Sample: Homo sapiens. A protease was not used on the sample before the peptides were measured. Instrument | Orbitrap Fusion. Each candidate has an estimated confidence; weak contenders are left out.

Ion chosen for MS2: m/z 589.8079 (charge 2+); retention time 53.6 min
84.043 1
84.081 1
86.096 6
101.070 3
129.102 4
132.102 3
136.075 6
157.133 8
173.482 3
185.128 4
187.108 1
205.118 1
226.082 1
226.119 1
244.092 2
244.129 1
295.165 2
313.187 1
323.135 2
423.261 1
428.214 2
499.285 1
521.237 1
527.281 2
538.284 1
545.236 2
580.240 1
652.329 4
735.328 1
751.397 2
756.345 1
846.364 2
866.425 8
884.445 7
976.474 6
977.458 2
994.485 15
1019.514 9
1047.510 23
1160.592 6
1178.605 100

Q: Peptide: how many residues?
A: 10 residues long.

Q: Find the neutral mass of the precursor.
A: With 1.00728 as the proton mass, (m/z − 1.00728) × 2 = 1177.601 Da.

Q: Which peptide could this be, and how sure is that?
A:
- ALQDVNDKYL [99%]

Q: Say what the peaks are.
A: 84.04 -> immonium Q-NH3, 84.08 -> immonium K-NH3, 86.10 -> immonium L/I, 101.07 -> immonium Q, 132.10 -> y1, 136.08 -> immonium Y, 157.13 -> a2, 185.13 -> b2, 244.09 -> QD internal, 244.13 -> DK internal, 295.17 -> y2, 313.19 -> b3, 423.26 -> y3, 428.21 -> b4, 499.29 -> a5, 521.24 -> NDKY internal, 527.28 -> b5, 538.28 -> y4, 652.33 -> y5, 751.40 -> y6, 756.35 -> b7, 866.43 -> y7, 884.45 -> b8, 976.47 -> y8-H2O, 977.46 -> y8-NH3, 994.49 -> y8, 1019.51 -> a9, 1047.51 -> b9, 1178.61 -> precursor

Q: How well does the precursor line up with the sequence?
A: Theoretical m/z = 589.8062, thus error = +2.8 ppm.

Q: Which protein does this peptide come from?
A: Protein MTSS 1 (MTSS1, O43312), residues 165 to 174.